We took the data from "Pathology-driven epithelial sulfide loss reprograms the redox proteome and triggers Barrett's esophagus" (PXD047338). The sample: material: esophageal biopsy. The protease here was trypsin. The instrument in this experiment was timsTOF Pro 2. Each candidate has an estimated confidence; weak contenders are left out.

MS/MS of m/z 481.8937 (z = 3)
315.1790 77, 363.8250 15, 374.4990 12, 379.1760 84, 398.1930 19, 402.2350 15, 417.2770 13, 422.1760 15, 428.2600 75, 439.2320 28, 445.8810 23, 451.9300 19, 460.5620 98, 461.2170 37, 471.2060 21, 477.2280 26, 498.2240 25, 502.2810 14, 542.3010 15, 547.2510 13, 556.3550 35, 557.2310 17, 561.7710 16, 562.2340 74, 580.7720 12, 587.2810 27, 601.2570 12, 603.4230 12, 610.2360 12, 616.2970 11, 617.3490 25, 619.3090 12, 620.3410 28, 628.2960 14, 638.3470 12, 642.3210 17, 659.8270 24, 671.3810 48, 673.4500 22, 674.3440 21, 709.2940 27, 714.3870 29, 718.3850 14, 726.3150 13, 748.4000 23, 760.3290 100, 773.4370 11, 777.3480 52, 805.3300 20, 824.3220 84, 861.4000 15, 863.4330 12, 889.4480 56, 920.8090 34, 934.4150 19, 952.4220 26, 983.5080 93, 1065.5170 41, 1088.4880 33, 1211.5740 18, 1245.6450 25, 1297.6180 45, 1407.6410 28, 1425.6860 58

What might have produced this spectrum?
#1 M[+15.9949]REEFDKIGM[+15.9949]R	almost certain, 99%

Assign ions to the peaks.
315.1790 = y3-CH4SO, 379.1760 = y3, 428.2600 = y4-CH4SO, 460.5620 = precursor-CH4SO³⁺, 556.3550 = y5-CH4SO, 561.7710 = b9²⁺, 562.2340 = b4, 671.3810 = y6-CH4SO, 709.2940 = b5, 760.3290 = b6-CH4SO, 824.3220 = b6, 934.4150 = b7-H2O, 952.4220 = b7, 1065.5170 = b8

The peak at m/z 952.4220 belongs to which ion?
m/z 952.4220 is identified as b7, representing the first 7 residues (MREEFDK), charge 1+.